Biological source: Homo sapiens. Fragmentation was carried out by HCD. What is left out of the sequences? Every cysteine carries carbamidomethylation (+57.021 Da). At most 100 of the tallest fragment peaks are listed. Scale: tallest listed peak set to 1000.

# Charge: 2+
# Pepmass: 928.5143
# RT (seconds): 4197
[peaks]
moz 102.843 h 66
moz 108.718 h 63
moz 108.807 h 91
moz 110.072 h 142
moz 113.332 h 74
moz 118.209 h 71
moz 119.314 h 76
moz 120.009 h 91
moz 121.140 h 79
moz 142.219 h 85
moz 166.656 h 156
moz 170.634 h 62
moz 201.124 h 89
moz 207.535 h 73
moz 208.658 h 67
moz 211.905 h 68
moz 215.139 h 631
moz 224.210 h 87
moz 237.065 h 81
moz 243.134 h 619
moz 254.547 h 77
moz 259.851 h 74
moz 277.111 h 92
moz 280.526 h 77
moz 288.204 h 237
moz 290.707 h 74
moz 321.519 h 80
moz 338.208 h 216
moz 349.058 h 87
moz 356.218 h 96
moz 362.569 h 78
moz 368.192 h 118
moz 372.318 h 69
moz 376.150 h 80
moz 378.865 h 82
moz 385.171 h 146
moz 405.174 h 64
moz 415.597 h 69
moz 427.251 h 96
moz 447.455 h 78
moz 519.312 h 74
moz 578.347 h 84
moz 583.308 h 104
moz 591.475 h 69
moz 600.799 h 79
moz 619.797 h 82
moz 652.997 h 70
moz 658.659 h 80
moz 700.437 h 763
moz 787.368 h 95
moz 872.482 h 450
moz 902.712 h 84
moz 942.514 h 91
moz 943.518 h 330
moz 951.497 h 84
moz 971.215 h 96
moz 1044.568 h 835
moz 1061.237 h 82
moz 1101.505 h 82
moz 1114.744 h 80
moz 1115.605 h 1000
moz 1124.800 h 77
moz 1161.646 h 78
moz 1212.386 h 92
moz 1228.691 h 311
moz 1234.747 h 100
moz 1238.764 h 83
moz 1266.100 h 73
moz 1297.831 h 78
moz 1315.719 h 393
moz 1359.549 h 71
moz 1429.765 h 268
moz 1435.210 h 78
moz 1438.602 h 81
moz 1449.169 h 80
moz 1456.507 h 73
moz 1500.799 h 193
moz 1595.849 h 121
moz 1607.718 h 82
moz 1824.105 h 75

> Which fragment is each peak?
- 288.204: y_2
- 700.437: y_6
- 872.482: y_8
- 943.518: y_9
- 1044.568: y_10
- 1115.605: y_11
- 1228.691: y_12
- 1315.719: y_13
- 1429.765: y_14
- 1500.799: y_15
- 243.134: b_2
- 356.218: b_3
- 427.251: b_4
- 338.208: b_3-H2O
- 215.139: a_2
- 201.124: internal SL

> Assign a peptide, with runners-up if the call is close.
1. ELIANSLATAGDGLIELR | very strong, 99%

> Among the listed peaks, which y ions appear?
y2, y6, y8, y9, y10, y11, y12, y13, y14 and y15.

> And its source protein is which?
Prohibitin 1 (PHB1, P35232), residues 222 to 239.